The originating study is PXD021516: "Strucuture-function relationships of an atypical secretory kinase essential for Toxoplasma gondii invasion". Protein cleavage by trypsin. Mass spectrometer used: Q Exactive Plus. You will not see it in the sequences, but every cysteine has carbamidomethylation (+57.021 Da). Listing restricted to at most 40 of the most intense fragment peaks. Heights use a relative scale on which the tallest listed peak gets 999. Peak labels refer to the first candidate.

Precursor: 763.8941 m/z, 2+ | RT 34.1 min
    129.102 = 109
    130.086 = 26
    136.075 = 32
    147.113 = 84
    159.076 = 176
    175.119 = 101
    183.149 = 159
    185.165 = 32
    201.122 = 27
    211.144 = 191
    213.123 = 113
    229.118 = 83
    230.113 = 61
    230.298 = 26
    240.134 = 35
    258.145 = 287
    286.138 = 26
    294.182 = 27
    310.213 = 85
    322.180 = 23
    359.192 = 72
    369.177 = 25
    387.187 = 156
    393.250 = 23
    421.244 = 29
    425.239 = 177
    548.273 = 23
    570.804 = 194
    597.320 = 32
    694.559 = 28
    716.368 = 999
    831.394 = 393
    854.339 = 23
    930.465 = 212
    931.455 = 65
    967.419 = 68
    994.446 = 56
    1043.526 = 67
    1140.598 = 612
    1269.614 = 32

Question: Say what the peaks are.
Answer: 159.076: b2, 175.119: y1, 183.149: internal PL-CO, 201.122: internal VE-CO, 211.144: internal PL, 229.118: internal VE, 240.134: b3-H2O, 258.145: b3, 286.138: internal GVE, 310.213: internal PLV, 359.192: a4, 369.177: b4-H2O, 387.187: b4, 425.239: internal PLVD, 548.273: y5, 570.804: y11 2+, 597.320: b6, 716.368: y7, 831.394: y8, 930.465: y9, 1140.598: y11

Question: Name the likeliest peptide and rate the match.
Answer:
- TGVEPLVDPATNSAR (prob. 99%)

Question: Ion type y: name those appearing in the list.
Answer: y1, y5, y7, y8, y9 and y11.

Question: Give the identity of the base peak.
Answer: That peak, m/z 716.368, is y7: the last 7 residues (PATNSAR), charge 1+.

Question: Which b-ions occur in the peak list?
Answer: b2, b3, b4 and b6.